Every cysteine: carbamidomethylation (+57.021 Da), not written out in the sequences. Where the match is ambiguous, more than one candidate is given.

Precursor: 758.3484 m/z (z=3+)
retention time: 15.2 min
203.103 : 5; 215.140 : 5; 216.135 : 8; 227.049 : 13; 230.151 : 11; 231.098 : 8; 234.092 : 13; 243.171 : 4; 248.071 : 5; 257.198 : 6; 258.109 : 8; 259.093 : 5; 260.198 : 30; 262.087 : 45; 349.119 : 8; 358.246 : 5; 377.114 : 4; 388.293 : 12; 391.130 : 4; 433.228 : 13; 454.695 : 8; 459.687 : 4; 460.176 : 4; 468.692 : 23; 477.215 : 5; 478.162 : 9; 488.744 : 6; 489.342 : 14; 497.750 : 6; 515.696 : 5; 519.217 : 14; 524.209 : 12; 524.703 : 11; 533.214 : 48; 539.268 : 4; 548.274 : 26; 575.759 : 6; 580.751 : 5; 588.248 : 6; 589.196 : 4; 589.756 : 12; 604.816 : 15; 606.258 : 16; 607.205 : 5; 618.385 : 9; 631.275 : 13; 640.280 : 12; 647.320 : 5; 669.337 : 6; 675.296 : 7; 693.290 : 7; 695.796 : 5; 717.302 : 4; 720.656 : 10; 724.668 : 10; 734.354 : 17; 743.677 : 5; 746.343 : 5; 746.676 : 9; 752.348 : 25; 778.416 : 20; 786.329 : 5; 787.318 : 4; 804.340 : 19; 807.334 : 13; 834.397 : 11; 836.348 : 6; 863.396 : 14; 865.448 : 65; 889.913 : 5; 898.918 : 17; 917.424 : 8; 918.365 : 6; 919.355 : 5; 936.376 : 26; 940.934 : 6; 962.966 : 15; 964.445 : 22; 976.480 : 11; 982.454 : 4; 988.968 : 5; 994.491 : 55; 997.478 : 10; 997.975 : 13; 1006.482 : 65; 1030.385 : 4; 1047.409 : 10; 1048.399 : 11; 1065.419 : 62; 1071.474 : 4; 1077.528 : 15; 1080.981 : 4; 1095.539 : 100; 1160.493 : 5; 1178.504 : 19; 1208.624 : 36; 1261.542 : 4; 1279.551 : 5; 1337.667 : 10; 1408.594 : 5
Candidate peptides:
1. TCSKESNEELTESCETKKL (confident)
PTMs: only the fixed ones
Precursor error: +1.5 ppm
Matched intensity: 83%
Bond coverage: 18 of 18
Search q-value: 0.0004
From protein: Kininogen-1 (KNG1, P01042)
Protein positions: 327-345
Neutral mass: 2272.023 Da
Ions assigned: [(260.198, "y2+ +KL"), (388.293, "y3+ +K"), (489.342, "y4+ +T"), (618.385, "y5+ +E"), (778.416, "y6+ +C"), (865.448, "y7+ +S"), (433.228, "y7++"), (994.491, "y8+ +E"), (497.750, "y8++"), (1095.539, "y9+ +T"), (548.274, "y9++"), (1208.624, "y10+ +L"), (604.816, "y10++"), (1337.667, "y11+ +E"), (669.337, "y11++"), (834.397, "y14++ +SNE"), (898.918, "y15++ +E"), (962.966, "y16++ +K"), (1006.482, "y17++ +S"), (724.668, "y18+++ +C"), (262.087, "b2+ +TC"), (349.119, "b3+ +S"), (477.215, "b4+ +K"), (606.258, "b5+ +E"), (693.290, "b6+ +S"), (807.334, "b7+ +N"), (936.376, "b8+ +E"), (468.692, "b8++"), (1065.419, "b9+ +E"), (533.214, "b9++"), (1178.504, "b10+ +L"), (589.756, "b10++"), (1279.551, "b11+ +T"), (640.280, "b11++"), (1408.594, "b12+ +E"), (1071.474, "b18++"), (243.171, "y2-NH3+"), (976.480, "y8-H2O+"), (488.744, "y8-H2O++"), (1077.528, "y9-H2O+"), (539.268, "y9-H2O++"), (889.913, "y15-H2O++"), (997.478, "y17-H2O++"), (997.975, "y17-NH3++"), (588.248, "b5-H2O+"), (918.365, "b8-H2O+"), (919.355, "b8-NH3+"), (459.687, "b8-H2O++"), (460.176, "b8-NH3++"), (1047.409, "b9-H2O+"), (1048.399, "b9-NH3+"), (524.209, "b9-H2O++"), (524.703, "b9-NH3++"), (1160.493, "b10-H2O+"), (580.751, "b10-H2O++"), (1261.542, "b11-H2O+"), (631.275, "b11-H2O++"), (695.796, "b12-H2O++"), (234.092, "a2+"), (752.348, "precursor-H2O+++"), (203.103, "TE-CO internal"), (215.140, "LT internal"), (216.135, "SK internal"), (230.151, "TK internal"), (231.098, "TE internal"), (248.071, "CS internal"), (257.198, "KK internal"), (259.093, "EE internal"), (358.246, "TKK internal"), (377.114, "ESC internal"), (391.130, "CET internal"), (478.162, "TESC internal")]

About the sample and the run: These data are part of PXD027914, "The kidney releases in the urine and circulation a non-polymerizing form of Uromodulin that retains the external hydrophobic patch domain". The analysed material came from Homo sapiens. The sample: method: Orbitrap Fusion Lumos, chymotrypsin digest, EThcD. Proteins were proteolysed with chymotrypsin. Fragmentation = HCD.